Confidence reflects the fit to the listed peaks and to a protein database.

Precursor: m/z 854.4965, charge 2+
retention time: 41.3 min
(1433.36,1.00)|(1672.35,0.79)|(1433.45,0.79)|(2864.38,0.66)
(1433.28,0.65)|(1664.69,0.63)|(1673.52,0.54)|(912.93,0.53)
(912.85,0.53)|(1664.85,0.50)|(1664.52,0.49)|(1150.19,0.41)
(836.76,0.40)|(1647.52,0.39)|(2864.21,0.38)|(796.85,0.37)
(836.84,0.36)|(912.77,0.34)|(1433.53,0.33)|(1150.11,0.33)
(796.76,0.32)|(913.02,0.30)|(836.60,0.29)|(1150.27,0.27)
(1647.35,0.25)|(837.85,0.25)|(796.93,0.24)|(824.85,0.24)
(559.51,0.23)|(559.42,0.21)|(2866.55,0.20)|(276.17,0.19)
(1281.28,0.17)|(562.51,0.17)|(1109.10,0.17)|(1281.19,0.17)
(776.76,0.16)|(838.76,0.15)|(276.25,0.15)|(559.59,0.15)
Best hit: no reliable match
Observed mass: 1706.978 Da

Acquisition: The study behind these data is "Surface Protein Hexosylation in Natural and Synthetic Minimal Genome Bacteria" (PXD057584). Organisms in this study: Mycoplasmoides genitalium G37 and Mycoplasma mycoides subsp. capri str. GM12. Proteolytic enzyme: trypsin. The spectra were recorded on LTQ Orbitrap Velos Pro. MS2 resolution: low (0.5 m/z tolerance).